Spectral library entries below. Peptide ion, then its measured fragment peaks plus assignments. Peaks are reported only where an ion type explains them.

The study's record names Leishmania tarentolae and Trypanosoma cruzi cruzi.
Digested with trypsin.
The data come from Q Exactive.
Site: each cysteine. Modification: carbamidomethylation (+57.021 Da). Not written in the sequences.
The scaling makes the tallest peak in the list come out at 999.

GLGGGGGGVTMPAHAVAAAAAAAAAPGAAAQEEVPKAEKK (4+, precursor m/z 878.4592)
257.160 76 a4
275.208 61 y2
285.156 127 b4
297.156 117 int(AAPG)
368.192 93 int(PGAAA)
438.209 57 b7-H2O
475.288 53 y4
476.265 41 int(PAHAV)
554.330 60 int(PKAEK)
584.317 59 y10-H2O++
594.296 131 b9-H2O
601.791 38 b15-H2O++
610.797 86 b15++
612.312 40 b9
686.846 43 b17-H2O++
695.853 41 b17++
700.438 336 y6
728.388 49 y14++
731.361 38 b18++
757.872 51 b19-H2O++
766.882 63 b19++
767.387 107 b19++ iso1
776.920 999 y15++
799.506 51 y7
802.403 119 b20++
812.435 161 y16++
812.938 248 y16++ iso1
826.383 47 b11-H2O
837.923 101 b21++
847.959 209 y17++
873.441 91 b22++
883.478 226 y18++
918.991 152 y19++
919.495 226 y19++ iso1
928.546 87 y8
935.474 40 b24-H2O++
944.482 41 b24++
954.515 134 y20++
955.019 187 y20++ iso1
990.022 124 y21++
1025.558 108 y22++
1057.580 124 y9
1096.587 87 y24++
1114.236 55 y38+++
1149.549 67 b14
1185.655 60 y10
1256.689 147 y11
1319.658 44 b16
1327.718 124 y12
1455.770 59 y14
1461.715 40 b18
1552.835 680 y15
1623.858 98 y16
Chance of being right: 0.99